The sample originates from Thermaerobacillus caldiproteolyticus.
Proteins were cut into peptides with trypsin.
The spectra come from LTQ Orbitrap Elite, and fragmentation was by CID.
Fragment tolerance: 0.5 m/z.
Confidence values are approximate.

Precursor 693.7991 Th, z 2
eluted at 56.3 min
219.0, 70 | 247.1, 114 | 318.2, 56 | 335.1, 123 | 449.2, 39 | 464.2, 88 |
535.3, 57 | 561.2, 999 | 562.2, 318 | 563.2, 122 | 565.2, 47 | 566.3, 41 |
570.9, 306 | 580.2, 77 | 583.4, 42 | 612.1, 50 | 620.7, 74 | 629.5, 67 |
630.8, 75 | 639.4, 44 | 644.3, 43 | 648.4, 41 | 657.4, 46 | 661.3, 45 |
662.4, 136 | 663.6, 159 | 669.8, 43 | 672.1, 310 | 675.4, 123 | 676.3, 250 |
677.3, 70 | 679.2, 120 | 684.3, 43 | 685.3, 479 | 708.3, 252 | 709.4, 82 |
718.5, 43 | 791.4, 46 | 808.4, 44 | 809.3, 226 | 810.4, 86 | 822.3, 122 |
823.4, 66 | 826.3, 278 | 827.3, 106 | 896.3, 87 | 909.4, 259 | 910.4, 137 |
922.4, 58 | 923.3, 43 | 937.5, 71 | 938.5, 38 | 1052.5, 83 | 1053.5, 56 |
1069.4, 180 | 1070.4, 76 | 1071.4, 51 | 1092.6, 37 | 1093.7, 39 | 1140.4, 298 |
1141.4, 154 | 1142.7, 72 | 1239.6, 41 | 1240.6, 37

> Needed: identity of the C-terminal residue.
Arginine [R].

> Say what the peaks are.
335.1 y2, 464.2 y3, 561.2 y4, 708.3 y5, 822.3 y6, 909.4 y7, 1069.4 y8, 535.3 y8^2+, 1140.4 y9, 570.9 y9^2+, 1239.6 y10, 247.1 b2, 318.2 b3, 565.2 b5, 679.2 b6, 826.3 b7, 1052.5 b9, 661.3 b6-H2O, 808.4 b7-H2O, 809.3 b7-NH3, 562.2 y4 isotope, 709.4 y5 isotope, 810.4 b7-NH3 isotope, 823.4 y6 isotope, 827.3 b7 isotope, 910.4 y7 isotope, 1053.5 b9 isotope, 1070.4 y8 isotope, 1141.4 y9 isotope, 1240.6 y10 isotope

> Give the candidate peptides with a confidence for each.
FVAC[Carbamidomethyl]SNFPEC[Carbamidomethyl]R
Est. probability: 99%
Not ruled out: none close

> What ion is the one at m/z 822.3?
The peak at m/z 822.3 is assigned to y6, which represents the last 6 residues (NFPECR), charge 1+.